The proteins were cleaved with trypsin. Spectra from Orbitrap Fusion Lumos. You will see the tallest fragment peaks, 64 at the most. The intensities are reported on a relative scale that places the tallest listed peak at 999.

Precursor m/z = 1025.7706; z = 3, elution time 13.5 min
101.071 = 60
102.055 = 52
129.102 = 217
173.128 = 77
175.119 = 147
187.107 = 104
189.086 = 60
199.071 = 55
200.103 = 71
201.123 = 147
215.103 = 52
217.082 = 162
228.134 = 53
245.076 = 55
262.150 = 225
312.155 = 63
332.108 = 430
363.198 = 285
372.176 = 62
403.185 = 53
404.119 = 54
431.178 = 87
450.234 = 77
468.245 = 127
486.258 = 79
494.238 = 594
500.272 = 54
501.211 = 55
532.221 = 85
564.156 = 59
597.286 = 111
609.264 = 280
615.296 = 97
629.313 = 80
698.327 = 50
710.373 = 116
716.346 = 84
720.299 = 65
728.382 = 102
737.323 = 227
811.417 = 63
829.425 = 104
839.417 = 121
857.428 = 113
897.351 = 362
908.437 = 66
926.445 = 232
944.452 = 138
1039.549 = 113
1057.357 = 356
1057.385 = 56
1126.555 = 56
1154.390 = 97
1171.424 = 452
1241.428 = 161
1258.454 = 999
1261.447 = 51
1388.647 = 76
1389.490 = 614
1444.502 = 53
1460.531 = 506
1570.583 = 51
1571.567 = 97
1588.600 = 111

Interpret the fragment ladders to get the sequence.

Charge 3+ and m/z 1025.7706 put the neutral mass of the precursor at 3074.290 Da.

y ions read from the C-terminal end; the starting point is water plus a proton (19.018):
y1 175.119: +156.101 = R
y2 262.150: +87.031 = S
y3 363.198: +101.048 = T
y4 494.238: +131.040 = M
y5 609.264: +115.026 = D
y6 737.323: +128.059 = Q
y7 897.351: +160.028 = C(+57.02)
y8 1057.385: +160.034 = C(+57.02)
y9 1171.424: +114.039 = N
y10 1258.454: +87.030 = S
y11 1389.490: +131.036 = M
y12 1460.531: +71.041 = A
y13 1588.600: +128.069 = Q
End of the y ladder to MH+: 1486.70 = a gap that this step does not resolve

From a start of one proton (1.007), the b ions read from the N-terminal end:
b(n) 486.258: +485.251 = a gap that this step does not resolve
b(n) 615.296: +129.038 = E
b(n) 728.382: +113.086 = L/I
b(n) 857.428: +129.046 = E
b(n) 944.452: +87.024 = S
b(n) 1388.647: +444.195 = a gap that this step does not resolve

b 1388.647 plus y 1588.600 differs from the neutral mass plus two protons by 99.06 = V

These singly charged ions give only part of the sequence: <485.251>ELES<444.195>VQAMSNC(+57.02)C(+57.02)QDMTSR. L is written for L/I.

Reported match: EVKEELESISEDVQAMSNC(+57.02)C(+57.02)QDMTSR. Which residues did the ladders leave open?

- EVKE: calculated 485.249, observed 485.251
- ISED: calculated 444.186, observed 444.195
Total: 3074.294 Da calculated, 3074.290 Da from the precursor.

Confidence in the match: firm, 99%
Fragment assignments:
y10: 1258.454
y11: 1389.490
y4: 494.238
y12: 1460.531
y9: 1171.424
internal-SED: 332.108
y7: 897.351
y3: 363.198
y5: 609.264
b8-H2O: 926.445
y6: 737.323
y2: 262.150
internal-ES: 217.082
y10-NH3: 1241.428
y1: 175.119
a2: 201.123
b8: 944.452
b4-H2O: 468.245
b7-H2O: 839.417
b6-H2O: 710.373
b7: 857.428
b5-H2O: 597.286
y13: 1588.600
internal-DV-CO: 187.107
a7: 829.425
b6: 728.382
y13-NH3: 1571.567
b5: 615.296
y9-NH3: 1154.390
internal-SEDV: 431.178
b4: 486.258
b12: 1388.647
internal-QA: 200.103
y6-NH3: 720.299
internal-EEL: 372.176
Q immonium: 101.071
internal-TS: 189.086
internal-C(+57.02)C(+57.02)QD: 564.156
y8: 1057.385
b10-H2O: 1126.555
internal-ES-H2O: 199.071
internal-ED: 245.076
internal-KEEL: 500.272
internal-VQ: 228.134
internal-DV: 215.103
a1: 102.055
y13-H2O: 1570.583